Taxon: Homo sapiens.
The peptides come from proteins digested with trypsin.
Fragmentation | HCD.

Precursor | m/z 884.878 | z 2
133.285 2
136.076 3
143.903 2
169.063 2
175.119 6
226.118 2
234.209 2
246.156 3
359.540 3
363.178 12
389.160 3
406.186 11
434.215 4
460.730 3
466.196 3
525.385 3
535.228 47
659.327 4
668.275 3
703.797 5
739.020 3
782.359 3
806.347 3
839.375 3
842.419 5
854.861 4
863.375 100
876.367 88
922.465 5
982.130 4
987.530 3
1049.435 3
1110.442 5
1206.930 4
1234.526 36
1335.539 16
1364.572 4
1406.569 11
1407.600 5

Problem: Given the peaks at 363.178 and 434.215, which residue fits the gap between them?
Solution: A gap of 71.037 fits alanine (A), residue mass 71.037.

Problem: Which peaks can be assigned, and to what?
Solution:
876.367 b7
535.228 y4
1234.526 b11
1335.539 y12
363.178 b2
1406.569 y13
406.186 y3
175.119 y1
703.797 y13(2+)
1110.442 y10
434.215 b3
659.327 b5
668.275 y12(2+)
806.347 y7
389.160 y3-17
246.156 y2
136.076 immonium Y
226.118 int(PQ)

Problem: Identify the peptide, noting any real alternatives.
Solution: [+43.0058]-YRAPQGC[+57.0215]SGVDEC[+57.0215]AR
Reliability: very strong

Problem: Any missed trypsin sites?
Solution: The peptide has 1, after R2.

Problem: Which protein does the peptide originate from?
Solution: Pre-B-cell leukemia transcription factor-interacting protein 1 (PBXIP1, Q96AQ6), residues 582 to 596.